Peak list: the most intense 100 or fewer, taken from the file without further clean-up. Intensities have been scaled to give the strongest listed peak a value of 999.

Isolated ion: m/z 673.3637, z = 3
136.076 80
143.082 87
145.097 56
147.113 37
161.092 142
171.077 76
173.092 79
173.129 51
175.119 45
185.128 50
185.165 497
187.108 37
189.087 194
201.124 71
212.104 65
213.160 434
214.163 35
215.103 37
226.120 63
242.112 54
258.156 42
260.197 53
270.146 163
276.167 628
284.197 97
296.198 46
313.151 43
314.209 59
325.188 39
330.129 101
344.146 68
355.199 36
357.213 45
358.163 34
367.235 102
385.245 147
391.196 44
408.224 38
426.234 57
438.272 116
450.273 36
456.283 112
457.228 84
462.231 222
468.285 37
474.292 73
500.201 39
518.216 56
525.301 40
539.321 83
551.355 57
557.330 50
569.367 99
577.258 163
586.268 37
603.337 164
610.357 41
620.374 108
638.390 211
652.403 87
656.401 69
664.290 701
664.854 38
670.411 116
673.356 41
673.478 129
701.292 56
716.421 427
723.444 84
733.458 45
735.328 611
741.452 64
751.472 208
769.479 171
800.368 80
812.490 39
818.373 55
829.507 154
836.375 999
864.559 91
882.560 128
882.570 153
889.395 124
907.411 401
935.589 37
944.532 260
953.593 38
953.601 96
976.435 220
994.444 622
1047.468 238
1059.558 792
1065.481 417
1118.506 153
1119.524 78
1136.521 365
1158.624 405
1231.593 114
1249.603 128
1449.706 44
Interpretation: VLATALSLLAASATASDADTR (prob. 99%)
PTMs: none; Calculated mass: 2017.0691 Da; Share of listed intensity explained: 64%; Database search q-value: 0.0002; Species: Trichoplusia ni; Neutral mass: 2017.069 Da; Order taken from the database: V1-L2
Interpreted peaks: 175.119 is y1+, 276.167 is y2+, 391.196 is y3+, 462.231 is y4+, 577.258 is y5+, 664.290 is y6+, 735.328 is y7+, 836.375 is y8+, 907.411 is y9+, 994.444 is y10+, 1065.481 is y11+, 1136.521 is y12+, 1249.603 is y13+, 213.160 is b2+, 284.197 is b3+, 385.245 is b4+, 456.283 is b5+, 569.367 is b6+, 656.401 is b7+, 769.479 is b8+, 882.570 is b9+, 953.601 is b10+, 258.156 is y2-H2O+, 889.395 is y9-H2O+, 976.435 is y10-H2O+, 1047.468 is y11-H2O+, 1118.506 is y12-H2O+, 1231.593 is y13-H2O+, 367.235 is b4-H2O+, 438.272 is b5-H2O+, 551.355 is b6-H2O+, 638.390 is b7-H2O+, 751.472 is b8-H2O+, 864.559 is b9-H2O+, 935.589 is b10-H2O+, 185.165 is a2+, 143.082 is internal AA, 145.097 is internal AT-CO, 173.092 is internal AT, 173.129 is internal LS-CO, 185.128 is internal LA, 201.124 is internal LS, 296.198 is internal LSL-H2O, 314.209 is internal LSL, 357.213 is internal LATA, 214.163 is b2+ M+1

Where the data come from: The study's record names Spodoptera frugiperda and Trichoplusia ni. The sample: strain: High Five; material: cells; extract: tryptic peptides, high pH reversed-phase prefractionated; method: MaxQuant Andromeda peak list, HCD FTMS. Digestion: trypsin. Processing: isotope clusters collapsed and converted to charge 1; other peaks left as measured.